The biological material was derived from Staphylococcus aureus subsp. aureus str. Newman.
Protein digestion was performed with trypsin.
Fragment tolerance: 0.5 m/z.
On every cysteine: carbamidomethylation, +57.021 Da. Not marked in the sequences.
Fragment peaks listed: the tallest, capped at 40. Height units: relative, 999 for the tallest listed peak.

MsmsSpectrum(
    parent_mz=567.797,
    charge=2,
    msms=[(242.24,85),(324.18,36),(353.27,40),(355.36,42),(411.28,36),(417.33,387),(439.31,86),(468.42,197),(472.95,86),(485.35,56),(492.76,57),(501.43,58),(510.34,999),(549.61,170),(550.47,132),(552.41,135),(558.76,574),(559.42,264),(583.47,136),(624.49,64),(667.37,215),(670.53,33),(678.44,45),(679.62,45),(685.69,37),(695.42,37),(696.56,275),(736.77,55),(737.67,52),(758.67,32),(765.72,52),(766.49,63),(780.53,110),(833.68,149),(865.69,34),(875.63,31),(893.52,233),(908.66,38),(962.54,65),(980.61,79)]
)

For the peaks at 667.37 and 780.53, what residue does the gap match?
The spacing of 113.16 matches leucine or isoleucine (L/I), whose residue mass is 113.08.

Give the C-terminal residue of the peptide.
It is lysine (K).

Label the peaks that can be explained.
y2 +SK[+8.0142] = 242.24 | y3 +L = 355.36 | y4 +L = 468.42 | y5 +D = 583.47 | y6 +L = 696.56 | y7 +H = 833.68 | y7^2 = 417.33 | y9^2 +GE = 510.34 | b4 = 439.31 | b5 +L = 552.41 | b6 +D = 667.37 | b7 +L = 780.53 | b8 +L = 893.52 | b9 +S = 980.61 | y6-H2O = 678.44 | y8-H2O^2 = 472.95 | y9-H2O^2 = 501.43 | b8-H2O = 875.63 | b9-H2O = 962.54 | a4 = 411.28 | parent-H2O^2 = 558.76

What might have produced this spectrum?
DGEHLDLLSK[+8.0142] - 0.99